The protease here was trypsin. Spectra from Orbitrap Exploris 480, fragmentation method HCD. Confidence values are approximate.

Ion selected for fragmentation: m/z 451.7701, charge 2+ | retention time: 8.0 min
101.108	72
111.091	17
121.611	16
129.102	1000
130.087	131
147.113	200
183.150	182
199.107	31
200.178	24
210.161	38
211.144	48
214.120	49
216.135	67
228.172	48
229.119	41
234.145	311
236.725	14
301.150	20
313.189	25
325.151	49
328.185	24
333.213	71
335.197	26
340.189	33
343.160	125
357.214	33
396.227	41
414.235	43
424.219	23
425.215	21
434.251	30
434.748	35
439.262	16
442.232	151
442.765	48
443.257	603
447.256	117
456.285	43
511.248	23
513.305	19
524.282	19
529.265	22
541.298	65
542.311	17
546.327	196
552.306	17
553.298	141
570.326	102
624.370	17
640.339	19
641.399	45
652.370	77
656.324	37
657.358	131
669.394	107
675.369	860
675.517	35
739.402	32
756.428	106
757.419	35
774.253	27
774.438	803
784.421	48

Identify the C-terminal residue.
The residue is lysine (K).

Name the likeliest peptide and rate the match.
KVEVNVSK (99%)

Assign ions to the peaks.
a1 = 101.108, y1-H2O = 129.102, y1-NH3 = 130.087, y1 = 147.113, a2 = 200.178, b2-H2O = 210.161, b2-NH3 = 211.144, int VN = 214.120, y2-H2O = 216.135, b2 = 228.172, int VE = 229.119, y2 = 234.145, int NVS = 301.150, int VNV = 313.189, int EVN-H2O = 325.151, int VEV = 328.185, y3 = 333.213, b6 2+ = 335.197, b3-NH3 = 340.189, int EVN = 343.160, b3 = 357.214, b4-NH3 = 439.262, int VEVN = 442.232, parent-H2O 2+ = 442.765, parent-NH3 2+ = 443.257, y4 = 447.256, b4 = 456.285, y5 = 546.327, b5-NH3 = 553.298, b5 = 570.326, a6 = 641.399, b6-NH3 = 652.370, y6-H2O = 657.358, b6 = 669.394, y6 = 675.369, b7-NH3 = 739.402, b7 = 756.428, y7-NH3 = 757.419, y7 = 774.438

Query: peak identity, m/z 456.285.
That's b4 at m/z 456.285, in other words the first 4 residues (KVEV), charge 1+.

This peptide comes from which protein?
Large ribosomal subunit protein eL18 (rpl18e, Q6LXM7, Methanococcus maripaludis), residues 44 to 51.

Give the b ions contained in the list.
b2, b3, b4, b5, b6 and b7.